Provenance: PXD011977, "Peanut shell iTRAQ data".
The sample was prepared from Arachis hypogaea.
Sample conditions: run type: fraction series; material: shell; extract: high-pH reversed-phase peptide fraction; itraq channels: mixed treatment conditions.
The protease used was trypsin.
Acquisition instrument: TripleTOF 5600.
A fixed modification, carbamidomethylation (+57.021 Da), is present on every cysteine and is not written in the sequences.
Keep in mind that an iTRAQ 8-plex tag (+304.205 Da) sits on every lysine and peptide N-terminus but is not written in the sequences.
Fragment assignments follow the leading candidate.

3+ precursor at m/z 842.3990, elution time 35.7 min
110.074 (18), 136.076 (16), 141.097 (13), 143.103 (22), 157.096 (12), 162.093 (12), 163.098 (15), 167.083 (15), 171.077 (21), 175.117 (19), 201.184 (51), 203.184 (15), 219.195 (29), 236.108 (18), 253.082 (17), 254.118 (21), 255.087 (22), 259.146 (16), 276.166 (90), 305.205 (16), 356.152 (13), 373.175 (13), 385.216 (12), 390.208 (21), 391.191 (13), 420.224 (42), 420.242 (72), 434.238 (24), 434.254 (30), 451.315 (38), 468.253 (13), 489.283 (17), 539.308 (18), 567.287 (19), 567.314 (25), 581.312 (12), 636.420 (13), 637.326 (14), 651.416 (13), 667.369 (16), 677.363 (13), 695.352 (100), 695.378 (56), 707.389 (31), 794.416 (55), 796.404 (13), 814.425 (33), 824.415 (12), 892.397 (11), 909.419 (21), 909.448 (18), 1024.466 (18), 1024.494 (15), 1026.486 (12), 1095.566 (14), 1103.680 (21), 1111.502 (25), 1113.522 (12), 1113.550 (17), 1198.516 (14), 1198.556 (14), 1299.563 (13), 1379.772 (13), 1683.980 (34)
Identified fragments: 175.117 = y1, 276.166 = y2, 390.208 = y3, 489.283 = y4, 707.389 = y6, 794.416 = y7, 909.448 = y8, 1024.466 = y9, 1111.502 = y10, 1198.516 = y11, 1299.563 = y12, 420.242 = b1, 567.314 = b2, 695.378 = b3, 1113.550 = b7, 677.363 = b3-H2O, 824.415 = b4-H2O, 539.308 = a2, 667.369 = a3
Peptide: DFQFPSSLTSSDN[+0.9840]SAFVNTR, 98%
Elemental formula: C103[13C]7H165N28[15N]O39
Error: -10.8 ppm
Matched intensity: 37%
Species: Arachis hypogaea
Observed mass: 2524.175 Da